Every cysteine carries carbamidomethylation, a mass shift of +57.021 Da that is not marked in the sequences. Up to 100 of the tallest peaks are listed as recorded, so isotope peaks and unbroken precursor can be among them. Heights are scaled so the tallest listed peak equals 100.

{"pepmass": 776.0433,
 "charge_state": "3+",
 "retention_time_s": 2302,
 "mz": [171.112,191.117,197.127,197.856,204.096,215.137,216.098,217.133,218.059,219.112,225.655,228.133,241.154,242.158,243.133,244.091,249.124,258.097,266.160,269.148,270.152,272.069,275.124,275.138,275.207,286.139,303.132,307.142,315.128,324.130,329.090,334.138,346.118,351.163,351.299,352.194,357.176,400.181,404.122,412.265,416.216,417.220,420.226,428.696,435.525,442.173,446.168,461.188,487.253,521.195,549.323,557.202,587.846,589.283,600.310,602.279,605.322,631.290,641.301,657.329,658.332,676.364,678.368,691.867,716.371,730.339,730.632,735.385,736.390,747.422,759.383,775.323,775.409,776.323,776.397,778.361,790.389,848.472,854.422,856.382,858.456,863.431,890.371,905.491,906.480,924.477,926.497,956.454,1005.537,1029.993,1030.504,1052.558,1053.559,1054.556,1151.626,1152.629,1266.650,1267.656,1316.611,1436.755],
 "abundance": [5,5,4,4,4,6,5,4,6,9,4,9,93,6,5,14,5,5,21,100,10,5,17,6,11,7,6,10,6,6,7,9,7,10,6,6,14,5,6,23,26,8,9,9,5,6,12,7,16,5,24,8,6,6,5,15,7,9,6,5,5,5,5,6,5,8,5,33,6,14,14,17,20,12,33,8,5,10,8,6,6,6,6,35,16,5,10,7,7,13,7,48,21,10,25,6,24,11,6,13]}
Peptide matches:
1. (+26.02)-IEFADQCGLDVFGIGEHHKK (0.90)
Precursor mass error: -5.6 ppm
Bond coverage: 16 of 19
Protein: Luciferase family protein (Fjoh_3319, A5FEN1)
Location: 32-51
Observed mass: 2325.108 Da
Peak labels:
  171.112 int(GL)
  191.117 int(FA-CO)
  216.098 int(DQ-CO)
  218.059 int(CG)
  219.112 int(FA)
  228.133 int(GIG)
  241.154 a2
  242.158 a2 iso1
  244.091 int(DQ)
  266.160 int(HK)
  269.148 b2
  270.152 b2 iso1
  275.124 int(HH)
  275.207 y2
  286.139 int(GLD)
  315.128 int(ADQ)
  324.130 int(GEH)
  334.138 int(FAD)
  346.118 int(QCG)
  357.176 int(GIGE)
  404.122 int(DQC)
  412.265 y3
  416.216 b3
  417.220 b3 iso1
  446.168 int(CGLD)
  461.188 int(GEHH)
  487.253 b4
  549.323 y4
  602.279 b5
  678.368 y5
  730.339 b6
  735.385 y6
  736.390 y6 iso1
  790.389 y14-NH3(2+)
  848.472 y7
  890.371 b7
  905.491 y8
  1052.558 y9
  1053.559 y9 iso1
  1054.556 y9 iso2
  1151.626 y10
  1152.629 y10 iso1
  1266.650 y11
  1267.656 y11 iso1
  1436.755 y13

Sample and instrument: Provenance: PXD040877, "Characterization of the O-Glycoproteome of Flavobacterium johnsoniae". Species: Flavobacterium johnsoniae UW101. Conditions of this sample: strain: UW101; material: soluble fraction; extract: SDS-PAGE gel bands, trypsin digest. Proteins were proteolysed with trypsin. What were the spectra measured on? Orbitrap Fusion Lumos.